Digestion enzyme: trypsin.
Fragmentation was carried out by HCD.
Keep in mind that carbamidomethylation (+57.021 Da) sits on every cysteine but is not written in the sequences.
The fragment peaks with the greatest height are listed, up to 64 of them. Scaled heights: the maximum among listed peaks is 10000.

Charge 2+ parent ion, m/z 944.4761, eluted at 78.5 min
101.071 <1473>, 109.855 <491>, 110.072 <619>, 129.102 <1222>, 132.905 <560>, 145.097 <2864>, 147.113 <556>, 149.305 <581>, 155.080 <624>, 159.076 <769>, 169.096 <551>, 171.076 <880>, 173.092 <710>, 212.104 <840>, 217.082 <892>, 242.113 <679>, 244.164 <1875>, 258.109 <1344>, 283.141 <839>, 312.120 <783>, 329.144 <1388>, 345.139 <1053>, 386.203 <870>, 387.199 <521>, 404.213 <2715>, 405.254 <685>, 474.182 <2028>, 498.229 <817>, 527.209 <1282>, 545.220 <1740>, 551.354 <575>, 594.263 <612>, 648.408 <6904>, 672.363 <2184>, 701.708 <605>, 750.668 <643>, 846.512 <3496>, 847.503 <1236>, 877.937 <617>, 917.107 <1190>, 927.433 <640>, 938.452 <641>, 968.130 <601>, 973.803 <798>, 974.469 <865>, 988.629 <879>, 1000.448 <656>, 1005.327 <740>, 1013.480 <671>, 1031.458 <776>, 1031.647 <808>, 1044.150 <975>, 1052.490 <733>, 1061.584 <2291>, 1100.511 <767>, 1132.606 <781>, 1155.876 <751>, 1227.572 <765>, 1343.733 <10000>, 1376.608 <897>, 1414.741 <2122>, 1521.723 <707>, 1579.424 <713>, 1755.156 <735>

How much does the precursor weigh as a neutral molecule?
The m/z less the proton mass (1.00728), all multiplied by 2, is 1886.938 Da.

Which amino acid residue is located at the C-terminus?
Lysine [K].

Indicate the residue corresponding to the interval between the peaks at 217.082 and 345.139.
For a gap of 128.057, the match is glutamine (Q), with residue mass 128.059.

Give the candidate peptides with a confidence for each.
TDQEAPNASQPTPPPLPK - 0.99

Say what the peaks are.
1343.733	y13
648.408	y6
846.512	y8
1061.584	y10
672.363	y13²⁺
1414.741	y14
474.182	b4
244.164	y2
545.220	b5
101.071	Imm-Q
329.144	internal-QEA
258.109	internal-QE
527.209	b5-H2O
129.102	y1-H2O
345.139	b3
217.082	b2
212.104	internal-PN
283.141	internal-APN
498.229	internal-PNASQ
159.076	internal-AS
551.354	y5
147.113	y1
169.096	internal-AP

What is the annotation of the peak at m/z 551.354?
The peak at m/z 551.354 is y5: the last 5 residues (PPLPK), charge 1+.

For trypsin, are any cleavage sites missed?
It has none.

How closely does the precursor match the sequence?
With a calculated m/z of 944.4760, the error comes to +0.1 ppm.